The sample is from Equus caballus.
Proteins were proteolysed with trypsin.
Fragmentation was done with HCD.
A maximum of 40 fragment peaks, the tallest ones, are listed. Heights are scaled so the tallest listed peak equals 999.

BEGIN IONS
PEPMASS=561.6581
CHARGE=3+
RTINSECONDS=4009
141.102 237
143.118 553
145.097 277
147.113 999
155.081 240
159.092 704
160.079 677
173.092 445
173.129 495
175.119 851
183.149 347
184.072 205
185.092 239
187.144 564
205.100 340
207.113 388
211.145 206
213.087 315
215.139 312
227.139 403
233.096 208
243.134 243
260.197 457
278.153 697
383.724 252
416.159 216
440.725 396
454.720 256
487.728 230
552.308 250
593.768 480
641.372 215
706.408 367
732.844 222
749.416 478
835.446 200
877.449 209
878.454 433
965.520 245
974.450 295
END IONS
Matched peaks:
m/z 147.113: y1
m/z 260.197: y2
m/z 187.144: y3 2+
m/z 706.408: y11 2+
m/z 173.092: b2
m/z 155.081: b2-H2O
m/z 145.097: a2
m/z 159.092: W immonium
First choice: ATVWDLRKNEPIIK
Chance of being right: 0.90
Modified residues: none
Precursor mass error: +0.6 ppm
Cleavages seen: 5 of 13
Protein's organism: Equus caballus
Measured neutral mass: 1681.952 Da
Order not fixed by the main ion series: A1-T2, W4-P11